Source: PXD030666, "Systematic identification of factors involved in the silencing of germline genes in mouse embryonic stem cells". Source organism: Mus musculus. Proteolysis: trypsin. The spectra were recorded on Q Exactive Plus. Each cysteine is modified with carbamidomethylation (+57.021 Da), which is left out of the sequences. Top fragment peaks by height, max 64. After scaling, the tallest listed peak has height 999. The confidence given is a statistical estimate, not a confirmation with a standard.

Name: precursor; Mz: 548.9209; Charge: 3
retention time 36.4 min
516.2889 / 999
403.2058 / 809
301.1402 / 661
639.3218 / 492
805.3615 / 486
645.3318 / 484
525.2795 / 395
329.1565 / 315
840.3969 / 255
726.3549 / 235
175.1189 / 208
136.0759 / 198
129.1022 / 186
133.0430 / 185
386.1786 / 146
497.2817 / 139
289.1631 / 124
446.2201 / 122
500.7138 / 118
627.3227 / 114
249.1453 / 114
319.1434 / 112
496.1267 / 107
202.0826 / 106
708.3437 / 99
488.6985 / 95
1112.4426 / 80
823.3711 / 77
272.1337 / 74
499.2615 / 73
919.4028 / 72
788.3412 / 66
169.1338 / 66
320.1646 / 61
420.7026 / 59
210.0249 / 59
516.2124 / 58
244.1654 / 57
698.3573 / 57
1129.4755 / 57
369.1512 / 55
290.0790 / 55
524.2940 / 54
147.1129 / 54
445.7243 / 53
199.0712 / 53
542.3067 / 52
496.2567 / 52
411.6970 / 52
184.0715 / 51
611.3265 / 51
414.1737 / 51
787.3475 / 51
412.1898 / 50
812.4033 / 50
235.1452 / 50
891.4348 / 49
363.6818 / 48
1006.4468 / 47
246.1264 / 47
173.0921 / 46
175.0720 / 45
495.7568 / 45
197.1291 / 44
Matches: {"DGRPVNSNCEINNR": 0.99}
Modified residues: only the fixed ones
Elemental formula: C63H105N25O25S
Share of listed intensity explained: 74%
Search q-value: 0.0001
From protein: Pericentriolar material 1 protein (Pcm1, Q9R0L6)
Position in protein: 579-592
Species: Mus musculus
Measured neutral mass: 1643.741 Da
Stretches of unproven order: D1-R3, P4-V5
Assignments:
y4: 516.2889
y3: 403.2058
b6: 639.3218
y6: 805.3615
y5: 645.3318
b5: 525.2795
b3: 329.1565
b8: 840.3969
b7: 726.3549
y1: 175.1189
C(cam) immonium: 133.0430
y3-NH3: 386.1786
a5: 497.2817
y2: 289.1631
b9(2+): 500.7138
y5-H2O: 627.3227
int. NS: 202.0826
b7-H2O: 708.3437
b10-NH3: 1112.4426
b8-NH3: 823.3711
y2-NH3: 272.1337
y4-NH3: 499.2615
y7: 919.4028
y6-NH3: 788.3412
int. PV-CO: 169.1338
b6(2+): 320.1646
b8(2+): 420.7026
a7: 698.3573
b10: 1129.4755
int. CE: 290.0790
b8-H2O(2+): 411.6970
int. NS-H2O: 184.0715
a6: 611.3265
y6-H2O: 787.3475
b8-NH3(2+): 412.1898
a8: 812.4033
b7(2+): 363.6818
y8: 1006.4468
int. PV: 197.1291